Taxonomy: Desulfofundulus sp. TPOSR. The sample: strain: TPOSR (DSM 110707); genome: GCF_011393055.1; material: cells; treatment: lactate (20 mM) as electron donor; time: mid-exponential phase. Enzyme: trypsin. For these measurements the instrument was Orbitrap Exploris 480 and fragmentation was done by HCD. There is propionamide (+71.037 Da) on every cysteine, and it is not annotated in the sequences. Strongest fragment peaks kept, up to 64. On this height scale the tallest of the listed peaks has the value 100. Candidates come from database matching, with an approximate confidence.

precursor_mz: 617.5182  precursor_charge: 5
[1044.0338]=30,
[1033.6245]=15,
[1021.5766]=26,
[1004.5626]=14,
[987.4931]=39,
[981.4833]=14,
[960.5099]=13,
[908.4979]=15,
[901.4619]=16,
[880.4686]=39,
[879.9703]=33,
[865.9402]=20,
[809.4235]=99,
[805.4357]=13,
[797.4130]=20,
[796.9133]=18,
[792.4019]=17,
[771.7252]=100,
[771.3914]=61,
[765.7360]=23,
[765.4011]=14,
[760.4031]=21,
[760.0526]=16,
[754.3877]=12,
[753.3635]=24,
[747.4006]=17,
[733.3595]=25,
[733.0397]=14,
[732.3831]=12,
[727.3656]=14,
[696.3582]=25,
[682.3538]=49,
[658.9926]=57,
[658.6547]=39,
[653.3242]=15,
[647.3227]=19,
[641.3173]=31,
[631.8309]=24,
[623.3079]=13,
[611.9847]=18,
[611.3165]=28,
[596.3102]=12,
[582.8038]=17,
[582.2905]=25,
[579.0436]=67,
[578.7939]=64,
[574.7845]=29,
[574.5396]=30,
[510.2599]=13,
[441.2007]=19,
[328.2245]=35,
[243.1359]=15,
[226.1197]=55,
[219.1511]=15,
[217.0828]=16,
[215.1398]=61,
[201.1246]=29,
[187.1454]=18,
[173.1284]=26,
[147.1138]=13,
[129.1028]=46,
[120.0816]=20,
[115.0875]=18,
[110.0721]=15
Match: ELTDLSLPQIGDAFGGRDHTTVLHAYEK
Confidence: very likely, 90%
Formula: C136H211N37O45
Monoisotopic mass: 3082.5360 Da
Precursor mass error: +6.0 ppm
Explained intensity: 41%
Bond coverage: 12 of 27
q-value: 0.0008
Source protein: Chromosomal replication initiator protein DnaA (dnaA, A0A1M6D235)
Location: 393-420
Precursor neutral mass: 3082.555 Da
Annotated peaks: imm(H) at 110.0721, imm(F) at 120.0816, y1-18 at 129.1028, y1 at 147.1138, a2 at 215.1398, b2 at 243.1359, b4-18 at 441.2007, y4 at 510.2599, PQIGDA internal at 582.2905, b6-18 at 641.3173, y5 at 647.3227, y18^3 at 658.6547, y18^3 13C at 658.9926, y19^3 at 696.3582, b7-18 at 754.3877, y6 at 760.4031, y21^3 at 771.3914, y21^3 13C at 771.7252, y14^2 at 792.4019, y15^2 at 865.9402, y16^2 at 901.4619, y8 at 960.5099, y18^2 at 987.4931, y19^2 at 1044.0338